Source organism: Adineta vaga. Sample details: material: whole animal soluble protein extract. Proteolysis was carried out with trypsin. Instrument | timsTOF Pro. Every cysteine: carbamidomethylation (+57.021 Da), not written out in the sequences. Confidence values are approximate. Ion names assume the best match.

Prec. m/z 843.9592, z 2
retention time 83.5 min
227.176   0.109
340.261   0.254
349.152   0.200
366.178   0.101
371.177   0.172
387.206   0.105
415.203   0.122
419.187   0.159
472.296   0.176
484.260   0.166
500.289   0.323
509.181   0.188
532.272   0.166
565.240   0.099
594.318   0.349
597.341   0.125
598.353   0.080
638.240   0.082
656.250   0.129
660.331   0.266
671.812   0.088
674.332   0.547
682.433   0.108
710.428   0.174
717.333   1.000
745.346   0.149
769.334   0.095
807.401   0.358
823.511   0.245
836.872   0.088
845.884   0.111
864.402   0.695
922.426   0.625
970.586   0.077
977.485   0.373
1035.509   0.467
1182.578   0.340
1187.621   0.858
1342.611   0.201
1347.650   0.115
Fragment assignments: 227.176 is b2; 340.261 is b3; 371.177 is internal LCP; 387.206 is internal LLC; 472.296 is a4; 484.260 is internal LLCP; 500.289 is b4; 594.318 is y10^2+; 597.341 is b5; 674.332 is y11^2+; 682.433 is a6; 710.428 is b6; 717.333 is y6; 823.511 is b7; 864.402 is y7; 970.586 is b8; 977.485 is y8; 1187.621 is y10; 1347.650 is y11
Interpretation: LLLCPILFPPCSTR
Certainty: 85%
Mods: only the fixed ones
Molecular formula: C77H127N19O19S2
Monoisotopic mass: 1685.8997 Da
Precursor mass error: +2.5 ppm
Intensity explained: 59%
Backbone bonds with an ion: 7 of 13
Neutral mass: 1685.904 Da